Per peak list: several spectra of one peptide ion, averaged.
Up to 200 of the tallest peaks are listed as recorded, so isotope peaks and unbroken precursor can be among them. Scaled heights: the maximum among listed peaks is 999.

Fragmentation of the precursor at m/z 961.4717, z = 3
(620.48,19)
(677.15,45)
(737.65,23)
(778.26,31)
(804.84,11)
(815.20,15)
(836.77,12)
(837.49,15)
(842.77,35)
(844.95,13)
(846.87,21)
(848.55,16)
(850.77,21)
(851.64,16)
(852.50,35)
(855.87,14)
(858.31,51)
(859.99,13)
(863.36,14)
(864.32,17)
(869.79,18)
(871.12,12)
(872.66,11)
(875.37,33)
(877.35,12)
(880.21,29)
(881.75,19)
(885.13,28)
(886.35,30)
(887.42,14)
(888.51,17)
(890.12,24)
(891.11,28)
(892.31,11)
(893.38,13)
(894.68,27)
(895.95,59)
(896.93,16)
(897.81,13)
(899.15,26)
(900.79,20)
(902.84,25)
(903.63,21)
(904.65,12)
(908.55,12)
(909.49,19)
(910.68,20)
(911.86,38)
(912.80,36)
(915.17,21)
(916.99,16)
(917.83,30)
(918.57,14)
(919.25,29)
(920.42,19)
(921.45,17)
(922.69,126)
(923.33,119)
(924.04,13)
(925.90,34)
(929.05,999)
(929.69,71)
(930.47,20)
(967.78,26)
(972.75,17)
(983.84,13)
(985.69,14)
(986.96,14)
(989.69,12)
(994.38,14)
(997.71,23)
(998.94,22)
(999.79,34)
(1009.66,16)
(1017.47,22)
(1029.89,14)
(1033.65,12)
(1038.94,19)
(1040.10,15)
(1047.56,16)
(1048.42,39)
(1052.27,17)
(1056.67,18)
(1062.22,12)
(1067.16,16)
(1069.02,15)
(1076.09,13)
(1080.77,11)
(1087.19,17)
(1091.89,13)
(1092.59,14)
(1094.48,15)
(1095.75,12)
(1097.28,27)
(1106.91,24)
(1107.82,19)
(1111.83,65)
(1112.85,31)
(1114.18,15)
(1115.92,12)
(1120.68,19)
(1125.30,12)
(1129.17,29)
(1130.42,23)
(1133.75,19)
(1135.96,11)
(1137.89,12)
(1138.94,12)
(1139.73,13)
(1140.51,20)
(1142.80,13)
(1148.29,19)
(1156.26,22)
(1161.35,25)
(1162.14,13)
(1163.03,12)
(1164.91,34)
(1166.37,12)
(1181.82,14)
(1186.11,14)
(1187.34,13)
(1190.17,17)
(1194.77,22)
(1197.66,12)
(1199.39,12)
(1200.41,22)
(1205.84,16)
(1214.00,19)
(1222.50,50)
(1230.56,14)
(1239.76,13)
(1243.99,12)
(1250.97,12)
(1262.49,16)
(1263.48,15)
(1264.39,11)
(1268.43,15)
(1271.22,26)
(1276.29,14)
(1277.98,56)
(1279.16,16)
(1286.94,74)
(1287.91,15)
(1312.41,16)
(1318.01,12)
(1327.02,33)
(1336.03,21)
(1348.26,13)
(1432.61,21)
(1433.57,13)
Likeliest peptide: VIEDDTDKMNS(+79.97)SDIKNFLNLLHLK [0.65]; else VIEDDTDKMNSS(+79.97)DIKNFLNLLHLK [0.30]
The fragments leave the site open.
Interpreted peaks for the first candidate:
- 886.35: b15++
- 894.68: b16-H3PO4++
- 922.69: y23-H2O+++
- 929.05: parent-H3PO4+++
- 997.71: y8
- 1156.26: y19++
- 1194.77: b21-H3PO4++
- 1271.22: y21++
- 1432.61: b13-H3PO4
- 1433.57: b13-H3PO4 isotope

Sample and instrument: The sample under study is from Plasmodium falciparum. Fragmentation = CID. MS2 resolution: low (0.5 m/z tolerance).